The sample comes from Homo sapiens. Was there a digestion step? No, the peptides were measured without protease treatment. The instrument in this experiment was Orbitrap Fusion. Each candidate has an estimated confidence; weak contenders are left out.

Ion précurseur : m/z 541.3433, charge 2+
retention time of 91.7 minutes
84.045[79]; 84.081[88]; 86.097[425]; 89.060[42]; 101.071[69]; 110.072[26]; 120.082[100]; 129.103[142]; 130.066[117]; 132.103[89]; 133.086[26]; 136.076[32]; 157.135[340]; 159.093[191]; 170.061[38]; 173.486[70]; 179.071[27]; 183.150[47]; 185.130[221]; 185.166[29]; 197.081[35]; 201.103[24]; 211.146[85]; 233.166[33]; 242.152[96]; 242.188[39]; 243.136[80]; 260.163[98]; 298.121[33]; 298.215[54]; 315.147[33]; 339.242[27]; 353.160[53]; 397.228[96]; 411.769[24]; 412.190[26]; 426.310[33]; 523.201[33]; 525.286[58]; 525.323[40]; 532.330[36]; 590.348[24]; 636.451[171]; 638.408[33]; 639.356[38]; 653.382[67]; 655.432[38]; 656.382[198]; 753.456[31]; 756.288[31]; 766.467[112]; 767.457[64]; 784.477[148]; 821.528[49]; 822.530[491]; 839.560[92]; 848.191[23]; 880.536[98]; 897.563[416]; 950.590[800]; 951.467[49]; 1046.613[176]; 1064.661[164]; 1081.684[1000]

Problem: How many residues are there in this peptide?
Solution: A total of 9 residues.

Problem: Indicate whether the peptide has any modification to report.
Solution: No, there is none to report.

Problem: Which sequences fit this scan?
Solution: ALLKPLWQL
Certainty: confident
Alternatives: none close

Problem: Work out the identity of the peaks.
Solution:
precursor	1081.68
b8	950.59
b7	822.53
imm. L/I	86.10
y7	897.56
a2	157.14
b2	185.13
y5	656.38
imm. W	159.09
b6	636.45
y6	784.48
y2	260.16
y7-NH3	880.54
PLW internal	397.23
y2-H2O	242.15
y1	132.10
imm. K-NH3	84.08
PL internal	211.15
y2-NH3	243.14
imm. Q-NH3	84.05
imm. Q	101.07
y6-NH3	767.46
PLWQ internal	525.29
b3	298.22
PL-CO internal	183.15
KPLW internal	525.32
LK internal	242.19
y5-NH3	639.36
b4	426.31
WQ internal	315.15
LKP internal	339.24
b7++	411.77

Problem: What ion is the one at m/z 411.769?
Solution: m/z 411.769 is labelled b7++, which refers to the first 7 residues (ALLKPLW), charge 2+.

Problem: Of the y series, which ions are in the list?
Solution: y1, y2, y5, y6 and y7.